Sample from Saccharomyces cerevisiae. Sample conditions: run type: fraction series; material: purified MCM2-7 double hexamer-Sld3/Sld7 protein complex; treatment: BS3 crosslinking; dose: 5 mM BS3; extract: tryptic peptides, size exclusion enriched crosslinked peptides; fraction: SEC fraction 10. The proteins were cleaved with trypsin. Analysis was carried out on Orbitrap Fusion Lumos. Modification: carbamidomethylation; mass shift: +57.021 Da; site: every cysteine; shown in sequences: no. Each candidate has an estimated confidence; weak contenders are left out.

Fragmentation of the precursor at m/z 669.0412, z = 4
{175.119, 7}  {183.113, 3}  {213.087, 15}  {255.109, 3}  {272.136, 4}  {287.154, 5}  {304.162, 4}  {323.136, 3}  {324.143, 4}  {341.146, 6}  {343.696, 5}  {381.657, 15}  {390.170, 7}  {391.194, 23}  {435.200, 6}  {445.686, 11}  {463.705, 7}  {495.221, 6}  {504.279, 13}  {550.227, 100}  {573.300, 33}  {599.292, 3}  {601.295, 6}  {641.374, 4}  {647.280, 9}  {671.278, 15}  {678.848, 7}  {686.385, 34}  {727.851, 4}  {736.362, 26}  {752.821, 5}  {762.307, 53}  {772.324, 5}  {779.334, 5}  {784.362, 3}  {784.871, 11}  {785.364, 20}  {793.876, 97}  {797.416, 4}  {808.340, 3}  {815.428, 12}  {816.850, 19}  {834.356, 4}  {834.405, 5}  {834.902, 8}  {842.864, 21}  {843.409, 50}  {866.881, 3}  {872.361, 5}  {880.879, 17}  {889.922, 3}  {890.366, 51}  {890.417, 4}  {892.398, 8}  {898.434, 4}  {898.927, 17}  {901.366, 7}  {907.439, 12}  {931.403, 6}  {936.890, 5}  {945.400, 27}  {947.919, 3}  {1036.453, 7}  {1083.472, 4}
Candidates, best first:
* DRYDPDQVDDREQQELS(ph)LSER	secure
PTMs: phosphorylation on S17; Formula: C105H166N33O47P; Monoisotopic mass: 2672.1351 Da; Error: +0.2 ppm; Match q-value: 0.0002; Species: Saccharomyces cerevisiae; Observed mass: 2672.136 Da; Order not fixed by the main ion series: D1-R2, D9-E12
Peak annotations: 175.119 y_1, 213.087 internal DP, 255.109 b_2-NH3, 272.136 b_2, 287.154 y_5-H3PO4^2, 304.162 y_2, 324.143 b_5^2, 341.146 internal PDQ, 343.696 y_6-H3PO4^2, 381.657 b_6^2, 391.194 y_3, 435.200 b_3, 445.686 b_7^2, 495.221 b_8^2, 504.279 y_4, 550.227 b_4, 573.300 y_5-H3PO4, 647.280 b_5, 671.278 y_5, 678.848 y_11-H3PO4^2, 686.385 y_6-H3PO4, 736.362 y_12-H3PO4^2, 752.821 b_12^2, 762.307 b_6, 784.362 y_6, 793.876 y_13-H3PO4^2, 808.340 b_13-NH3^2, 815.428 y_7-H3PO4, 816.850 b_13^2, 834.356 y_13-NH3^2, 842.864 y_13^2, 843.409 y_14-H3PO4^2, 872.361 b_7-H2O, 880.879 b_14^2, 890.366 b_7, 892.398 y_14^2, 907.439 y_15-H3PO4^2, 936.890 b_15-NH3^2, 945.400 b_15^2, 947.919 y_15-NH3^2, 1036.453 b_17-H3PO4^2